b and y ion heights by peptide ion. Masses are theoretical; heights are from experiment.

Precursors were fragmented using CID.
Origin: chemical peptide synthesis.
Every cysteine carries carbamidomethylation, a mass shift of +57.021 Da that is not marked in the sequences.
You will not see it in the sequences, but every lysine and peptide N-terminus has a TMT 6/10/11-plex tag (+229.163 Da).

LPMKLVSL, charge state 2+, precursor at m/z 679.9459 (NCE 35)
1016.638 Th / 100 <y7>
919.585 Th / 2 <y6>
788.544 Th / 3 <y5>
614.399 Th / 43 <b7(2+)>
571.348 Th / 64 <b3>
521.348 Th / 30 <b5(2+)>
508.822 Th / 6 <y7(2+)>
464.806 Th / 13 <b4(2+)>
343.254 Th / 44 <b1>

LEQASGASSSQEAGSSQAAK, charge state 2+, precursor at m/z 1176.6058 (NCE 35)
1976.936 Th / 58 <b19>
1905.899 Th / 25 <b18>
1880.915 Th / 17 <y18>
1834.862 Th / 33 <b17>
1752.856 Th / 42 <y17>
1706.803 Th / 8 <b16>
1681.819 Th / 50 <y16>
1619.771 Th / 33 <b15>
1594.787 Th / 58 <y15>
1537.766 Th / 17 <y14>
1532.739 Th / 8 <b14>
1475.718 Th / 75 <b13>
1466.728 Th / 100 <y13>
1404.680 Th / 92 <b12>
1379.696 Th / 58 <y12>
1292.664 Th / 50 <y11>
1275.638 Th / 33 <b11>
1205.632 Th / 17 <y10>
1147.579 Th / 33 <b10>
1077.574 Th / 92 <y9>
1060.547 Th / 83 <b9>
973.515 Th / 42 <b8>
948.531 Th / 100 <y8>
886.483 Th / 75 <b7>
877.494 Th / 92 <y7>
841.413 Th / 17 <y16(2+)>
820.473 Th / 33 <y6>
815.446 Th / 33 <b6>
758.425 Th / 67 <b5>
733.868 Th / 67 <y13(2+)>
733.441 Th / 50 <y5>
671.393 Th / 50 <b4>
646.836 Th / 8 <y11(2+)>
646.409 Th / 8 <y4>
600.355 Th / 92 <b3>
518.350 Th / 33 <y3>
472.297 Th / 92 <b2>
447.313 Th / 25 <y2>
376.276 Th / 67 <y1>
343.254 Th / 8 <b1>

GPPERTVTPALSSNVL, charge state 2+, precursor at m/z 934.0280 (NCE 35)
1580.864 Th / 2 <y15>
1522.843 Th / 2 <b13>
1435.811 Th / 2 <b12>
1348.779 Th / 7 <b11>
1257.716 Th / 2 <y12>
1235.695 Th / 4 <b10>
1067.605 Th / 14 <b8>
966.557 Th / 4 <b7>
901.499 Th / 4 <y9>
868.481 Th / 67 <b15(2+)>
867.489 Th / 2 <b6>
818.946 Th / 100 <b14(2+)>
800.451 Th / 6 <y8>
790.936 Th / 2 <y15(2+)>
766.441 Th / 1 <b5>
761.925 Th / 7 <b13(2+)>
718.409 Th / 9 <b12(2+)>
674.893 Th / 14 <b11(2+)>
618.351 Th / 4 <b10(2+)>
610.340 Th / 3 <b4>
287.192 Th / 1 <b1>

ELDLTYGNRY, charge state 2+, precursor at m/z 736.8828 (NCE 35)
1135.583 Th / 4 <b8>
1114.553 Th / 11 <y9>
1021.540 Th / 5 <b7>
1001.469 Th / 8 <y8>
964.519 Th / 8 <b6>
886.442 Th / 78 <y7>
801.456 Th / 16 <b5>
773.358 Th / 8 <y6>
700.408 Th / 11 <b4>
672.310 Th / 6 <y5>
646.346 Th / 31 <b9(2+)>
587.324 Th / 100 <b3>
509.247 Th / 5 <y4>
472.297 Th / 8 <b2>
452.225 Th / 1 <y3>
359.213 Th / 16 <b1>

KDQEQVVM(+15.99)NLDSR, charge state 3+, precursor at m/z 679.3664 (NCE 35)
1334.637 Th / 10 <y11>
1186.683 Th / 5 <b6>
931.490 Th / 5 <b12(2+)>
887.974 Th / 100 <b11(2+)>
850.409 Th / 5 <y7>
830.514 Th / 14 <b3>
773.919 Th / 5 <b9(2+)>
751.340 Th / 5 <y6>
716.897 Th / 10 <b8(2+)>
702.455 Th / 10 <b2>
667.822 Th / 14 <y11(2+)>
643.379 Th / 57 <b7(2+)>
604.305 Th / 10 <y5>
593.845 Th / 38 <b6(2+)>
587.428 Th / 5 <b1>
544.311 Th / 24 <b5(2+)>
480.282 Th / 14 <b4(2+)>
376.174 Th / 5 <y6(2+)>
351.731 Th / 67 <b2(2+)>
262.151 Th / 71 <y2>
245.635 Th / 5 <y4(2+)>

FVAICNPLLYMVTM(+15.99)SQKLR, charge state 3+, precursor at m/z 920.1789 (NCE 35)
1292.709 Th / 50 <b18(2+)>
1257.723 Th / 25 <b9>
1191.649 Th / 50 <y18(2+)>
1144.639 Th / 25 <b8>
1142.115 Th / 75 <y17(2+)>
1108.635 Th / 25 <y7>
1106.596 Th / 50 <y16(2+)>
1050.054 Th / 25 <y15(2+)>
934.502 Th / 100 <b6>
860.552 Th / 50 <y5>
820.459 Th / 50 <b5>
660.428 Th / 50 <b4>
547.344 Th / 50 <b3>
476.307 Th / 25 <b2>
377.239 Th / 25 <b1>

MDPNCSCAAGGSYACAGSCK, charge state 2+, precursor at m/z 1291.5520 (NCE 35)
1959.766 Th / 5 <b17>
1902.744 Th / 10 <b16>
1895.771 Th / 8 <y16>
1831.707 Th / 9 <b15>
1735.740 Th / 15 <y15>
1671.676 Th / 17 <b14>
1648.708 Th / 14 <y14>
1600.639 Th / 11 <b13>
1488.677 Th / 20 <y13>
1437.576 Th / 11 <b12>
1417.640 Th / 30 <y12>
1350.544 Th / 9 <b11>
1346.603 Th / 61 <y11>
1293.522 Th / 1 <b10>
1236.501 Th / 55 <b9>
1232.560 Th / 20 <y9>
1165.464 Th / 26 <b8>
1145.528 Th / 21 <y8>
1111.450 Th / 6 <y19(2+)>
1094.427 Th / 13 <b7>
1053.937 Th / 10 <y18(2+)>
1005.410 Th / 1 <y17(2+)>
982.465 Th / 30 <y7>
934.396 Th / 6 <b6>
911.428 Th / 34 <y6>
847.364 Th / 7 <b5>
751.397 Th / 17 <y5>
687.333 Th / 6 <b4>
680.360 Th / 20 <y4>
623.338 Th / 6 <y3>
573.290 Th / 2 <b3>
536.306 Th / 8 <y2>
476.238 Th / 100 <b2>
376.276 Th / 2 <y1>
361.211 Th / 2 <b1>

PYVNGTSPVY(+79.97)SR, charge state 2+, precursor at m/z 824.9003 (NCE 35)
1474.682 Th / 22 <b11>
1387.650 Th / 9 <b10>
1322.578 Th / 8 <y11>
1159.514 Th / 28 <y10>
1144.620 Th / 28 <b9>
1060.446 Th / 47 <y9>
1045.552 Th / 5 <b8>
948.499 Th / 73 <b7>
946.403 Th / 38 <y8>
889.382 Th / 21 <y7>
861.467 Th / 53 <b6>
788.334 Th / 74 <y6>
760.419 Th / 100 <b5>
703.398 Th / 70 <b4>
701.302 Th / 87 <y5>
661.792 Th / 5 <y11(2+)>
604.249 Th / 3 <y4>
589.355 Th / 61 <b3>
580.261 Th / 4 <y10(2+)>
530.727 Th / 4 <y9(2+)>
505.181 Th / 10 <y3>
490.286 Th / 51 <b2>
473.705 Th / 13 <y8(2+)>
445.194 Th / 3 <y7(2+)>
327.223 Th / 3 <b1>
262.151 Th / 4 <y2>

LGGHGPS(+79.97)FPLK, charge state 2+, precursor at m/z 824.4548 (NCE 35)
1305.655 Th / 13 <y10>
1272.634 Th / 20 <b10>
1248.634 Th / 2 <y9>
1191.612 Th / 7 <y8>
1159.550 Th / 10 <b9>
1062.497 Th / 7 <b8>
1054.554 Th / 12 <y7>
997.532 Th / 7 <y6>
915.429 Th / 4 <b7>
900.479 Th / 12 <y5>
748.430 Th / 6 <b6>
733.481 Th / 57 <y4>
653.331 Th / 12 <y10(2+)>
651.378 Th / 26 <b5>
636.821 Th / 41 <b10(2+)>
624.821 Th / 2 <y9(2+)>
596.310 Th / 5 <y8(2+)>
594.356 Th / 24 <b4>
586.413 Th / 61 <y3>
580.279 Th / 10 <b9(2+)>
531.752 Th / 6 <b8(2+)>
527.780 Th / 9 <y7(2+)>
499.270 Th / 10 <y6(2+)>
489.360 Th / 49 <y2>
458.218 Th / 15 <b7(2+)>
457.297 Th / 9 <b3>
450.743 Th / 2 <y5(2+)>
400.276 Th / 10 <b2>
376.276 Th / 100 <y1>
343.254 Th / 12 <b1>

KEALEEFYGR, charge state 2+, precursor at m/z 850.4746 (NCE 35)
1525.830 Th / 23 <b9>
1468.809 Th / 8 <b8>
1305.745 Th / 21 <b7>
1158.677 Th / 85 <b6>
1113.521 Th / 39 <y9>
1029.635 Th / 84 <b5>
984.479 Th / 68 <y8>
913.441 Th / 12 <y7>
900.592 Th / 34 <b4>
800.357 Th / 17 <y6>
787.508 Th / 36 <b3>
763.419 Th / 42 <b9(2+)>
734.908 Th / 61 <b8(2+)>
716.471 Th / 53 <b2>
671.315 Th / 84 <y5>
653.376 Th / 100 <b7(2+)>
587.428 Th / 50 <b1>
579.842 Th / 100 <b6(2+)>
542.272 Th / 85 <y4>
515.321 Th / 9 <b5(2+)>
395.204 Th / 8 <y3>

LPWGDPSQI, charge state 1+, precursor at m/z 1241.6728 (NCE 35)
1110.578 Th / 16 <b8>
982.520 Th / 2 <b7>
899.426 Th / 47 <y8>
802.373 Th / 1 <y7>
798.435 Th / 100 <b5>
683.408 Th / 3 <b4>
626.386 Th / 4 <b3>
616.294 Th / 1 <y6>
444.245 Th / 6 <y4>

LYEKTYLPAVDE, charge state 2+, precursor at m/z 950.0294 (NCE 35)
1556.805 Th / 3 <y11>
1393.741 Th / 2 <y10>
1369.813 Th / 52 <b7>
1264.699 Th / 4 <y9>
1256.729 Th / 16 <b6>
1093.666 Th / 4 <b5>
992.618 Th / 5 <b4>
907.441 Th / 4 <y8>
876.503 Th / 100 <b11(2+)>
818.989 Th / 57 <b10(2+)>
806.393 Th / 3 <y7>
769.455 Th / 70 <b9(2+)>
733.937 Th / 10 <b8(2+)>
685.410 Th / 98 <b7(2+)>
643.330 Th / 5 <y6>
635.360 Th / 6 <b3>
628.868 Th / 46 <b6(2+)>
530.246 Th / 22 <y5>
506.318 Th / 3 <b2>
343.254 Th / 3 <b1>

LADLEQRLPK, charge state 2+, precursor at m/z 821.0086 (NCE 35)
1298.763 Th / 22 <y9>
1265.741 Th / 2 <b9>
1227.726 Th / 13 <y8>
1168.689 Th / 23 <b8>
1112.699 Th / 76 <y7>
1055.605 Th / 19 <b7>
999.615 Th / 10 <y6>
899.504 Th / 9 <b6>
870.572 Th / 49 <y5>
771.445 Th / 52 <b5>
742.514 Th / 42 <y4>
649.885 Th / 3 <y9(2+)>
642.402 Th / 25 <b4>
633.374 Th / 5 <b9(2+)>
614.367 Th / 6 <y8(2+)>
586.413 Th / 17 <y3>
584.848 Th / 2 <b8(2+)>
556.853 Th / 100 <y7(2+)>
529.318 Th / 93 <b3>
528.306 Th / 14 <b7(2+)>
500.311 Th / 2 <y6(2+)>
473.328 Th / 47 <y2>
435.790 Th / 22 <y5(2+)>
414.291 Th / 12 <b2>
376.276 Th / 14 <y1>
343.254 Th / 14 <b1>